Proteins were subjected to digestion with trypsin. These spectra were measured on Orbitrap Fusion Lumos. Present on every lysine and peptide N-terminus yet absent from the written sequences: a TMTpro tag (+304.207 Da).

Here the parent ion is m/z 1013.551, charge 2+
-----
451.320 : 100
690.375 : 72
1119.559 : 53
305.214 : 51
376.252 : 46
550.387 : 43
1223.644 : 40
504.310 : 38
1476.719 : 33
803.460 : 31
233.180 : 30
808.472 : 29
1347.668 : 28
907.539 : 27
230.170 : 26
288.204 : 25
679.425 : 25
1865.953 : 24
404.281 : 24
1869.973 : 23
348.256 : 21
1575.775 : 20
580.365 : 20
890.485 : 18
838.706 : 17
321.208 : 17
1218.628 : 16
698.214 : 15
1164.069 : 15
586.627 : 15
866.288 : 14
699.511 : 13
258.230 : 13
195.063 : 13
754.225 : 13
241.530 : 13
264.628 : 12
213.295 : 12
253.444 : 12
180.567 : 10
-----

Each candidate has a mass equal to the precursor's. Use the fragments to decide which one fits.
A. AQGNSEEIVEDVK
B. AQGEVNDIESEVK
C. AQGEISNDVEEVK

AQGEISNDVEEVK (C). Totals of matched b and y ions: 6 for A, 9 for B and 16 for C.

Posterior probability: 99%
Assigned peaks:
- whole tag, 305.214
- a1, 348.256
- b1, 376.252
- y1, 451.320
- b2, 504.310
- y2, 550.387
- y3, 679.425
- b4, 690.375
- b5, 803.460
- y4, 808.472
- b6, 890.485
- y5, 907.539
- b8, 1119.559
- b9, 1218.628
- y8, 1223.644
- b10, 1347.668
- b11, 1476.719
- b12, 1575.775